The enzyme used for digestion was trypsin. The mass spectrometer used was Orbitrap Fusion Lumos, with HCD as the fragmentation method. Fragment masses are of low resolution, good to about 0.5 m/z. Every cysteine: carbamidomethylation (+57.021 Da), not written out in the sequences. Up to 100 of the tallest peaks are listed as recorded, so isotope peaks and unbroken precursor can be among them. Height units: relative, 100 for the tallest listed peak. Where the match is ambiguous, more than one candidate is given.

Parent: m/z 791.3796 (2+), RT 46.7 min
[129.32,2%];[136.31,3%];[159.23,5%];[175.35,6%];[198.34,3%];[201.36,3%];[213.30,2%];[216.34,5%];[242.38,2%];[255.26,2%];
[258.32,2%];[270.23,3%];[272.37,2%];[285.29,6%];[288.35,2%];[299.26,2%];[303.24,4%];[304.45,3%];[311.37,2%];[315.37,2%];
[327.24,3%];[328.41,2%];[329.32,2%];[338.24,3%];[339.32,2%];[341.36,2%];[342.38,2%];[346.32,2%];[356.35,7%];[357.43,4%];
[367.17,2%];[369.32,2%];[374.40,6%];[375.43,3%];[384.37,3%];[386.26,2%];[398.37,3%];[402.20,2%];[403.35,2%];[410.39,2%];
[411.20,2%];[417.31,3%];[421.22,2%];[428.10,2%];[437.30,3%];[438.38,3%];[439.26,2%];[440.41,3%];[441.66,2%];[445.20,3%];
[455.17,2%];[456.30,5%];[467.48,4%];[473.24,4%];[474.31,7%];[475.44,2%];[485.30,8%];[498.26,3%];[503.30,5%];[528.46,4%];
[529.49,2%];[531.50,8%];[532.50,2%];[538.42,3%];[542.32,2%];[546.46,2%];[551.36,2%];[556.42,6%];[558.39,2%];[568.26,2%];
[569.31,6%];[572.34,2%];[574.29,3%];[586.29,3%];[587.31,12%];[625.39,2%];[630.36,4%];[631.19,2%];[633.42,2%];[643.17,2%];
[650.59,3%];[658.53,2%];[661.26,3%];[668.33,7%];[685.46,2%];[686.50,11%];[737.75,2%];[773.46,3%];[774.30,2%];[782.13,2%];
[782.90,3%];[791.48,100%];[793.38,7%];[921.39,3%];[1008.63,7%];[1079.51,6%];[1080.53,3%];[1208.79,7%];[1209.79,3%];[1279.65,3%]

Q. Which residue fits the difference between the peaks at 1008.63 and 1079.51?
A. The gap is 70.88, which matches alanine (A), residue mass 71.04.

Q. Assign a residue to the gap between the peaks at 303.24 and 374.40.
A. The gap comes to 71.16. The residue that fits is alanine (A), residue mass 71.04.

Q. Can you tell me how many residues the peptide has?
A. 16 residues in total.

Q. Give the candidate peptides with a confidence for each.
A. TGGSAEASGAYVNLER (99%)

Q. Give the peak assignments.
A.
b6-H2O: 485.30
y4: 531.50
y11: 1208.79
b5-H2O: 356.35
y9: 1008.63
b7-H2O: 556.42
y1: 175.35
y10: 1079.51
b5: 374.40
b4-H2O: 285.29
b3: 216.34
b2: 159.23
b6: 503.30
y5: 630.36
b4: 303.24
y10 isotope: 1080.53
b3-H2O: 198.34
y3: 417.31
immonium Y: 136.31
y11 isotope: 1209.79
b7: 574.29
y12: 1279.65
b8: 661.26
a7: 546.46
a5: 346.32
y5 isotope: 631.19
y4 isotope: 532.50

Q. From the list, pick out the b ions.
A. b2, b3, b4, b5, b6, b7 and b8.

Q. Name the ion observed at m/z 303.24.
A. m/z 303.24 is assigned as b4, that is, the first 4 residues (TGGS), charge 1+.

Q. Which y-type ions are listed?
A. y1, y3, y4, y5, y9, y10, y11 and y12.

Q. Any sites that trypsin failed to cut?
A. No missed sites.